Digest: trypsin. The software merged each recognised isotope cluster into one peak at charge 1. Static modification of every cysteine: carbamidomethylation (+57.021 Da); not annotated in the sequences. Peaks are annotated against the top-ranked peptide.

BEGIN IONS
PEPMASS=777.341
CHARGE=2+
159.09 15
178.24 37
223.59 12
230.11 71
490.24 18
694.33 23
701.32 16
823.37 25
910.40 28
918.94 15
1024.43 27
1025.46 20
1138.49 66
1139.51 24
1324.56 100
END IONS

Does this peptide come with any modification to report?
No, none to report.

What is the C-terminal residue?
Arginine, symbol R.

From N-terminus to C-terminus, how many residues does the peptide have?
Residue count: 14.

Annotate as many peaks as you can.
y5: 490.24
y7 +GF: 694.33
y8 +E: 823.37
y9 +S: 910.40
y10 +N: 1024.43
y11 +N: 1138.49
y12 +W: 1324.56
b2 +TQ: 230.11
immonium W: 159.09

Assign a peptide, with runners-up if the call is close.
TQWNNSEGFSGGNR [secure, 99%]

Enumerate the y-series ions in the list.
y5, y7, y8, y9, y10, y11 and y12.